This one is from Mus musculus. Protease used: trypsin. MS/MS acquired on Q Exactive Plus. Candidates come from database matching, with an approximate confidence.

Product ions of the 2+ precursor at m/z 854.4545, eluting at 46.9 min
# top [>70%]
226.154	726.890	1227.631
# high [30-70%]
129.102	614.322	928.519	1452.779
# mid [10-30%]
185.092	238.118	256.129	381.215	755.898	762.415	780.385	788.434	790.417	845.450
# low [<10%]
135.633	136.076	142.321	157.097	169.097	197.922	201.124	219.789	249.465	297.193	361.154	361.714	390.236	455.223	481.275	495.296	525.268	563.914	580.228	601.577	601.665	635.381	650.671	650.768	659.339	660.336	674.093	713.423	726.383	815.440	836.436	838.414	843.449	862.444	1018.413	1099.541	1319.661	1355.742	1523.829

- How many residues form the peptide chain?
  The peptide is 17 residues long.

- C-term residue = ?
  Lysine, i.e. K.

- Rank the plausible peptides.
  {"SPAPKPSDLRPGDVSGK": "99%"}

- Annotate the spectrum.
  1227.63,y12
726.89,y14++
226.15,PK internal
928.52,y9
129.10,y1-H2O
614.32,y12++
1452.78,y14
845.45,precursor-H2O++
762.42,y15++
780.39,b8
256.13,b3
185.09,b2
238.12,b3-H2O
157.10,a2
1523.83,y15
390.24,y4
481.28,b5
297.19,APK internal
659.34,y7
525.27,PKPSD internal
169.10,PA internal
1355.74,y13
815.44,y8

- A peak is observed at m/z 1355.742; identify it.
  The ion y13 accounts for m/z 1355.742: the last 13 residues (KPSDLRPGDVSGK), charge 1+.

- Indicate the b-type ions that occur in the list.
  b2, b3, b5 and b8.

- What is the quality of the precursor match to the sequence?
  We calculate m/z 854.4549, so the error is -0.4 ppm.

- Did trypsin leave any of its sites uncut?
  Zero.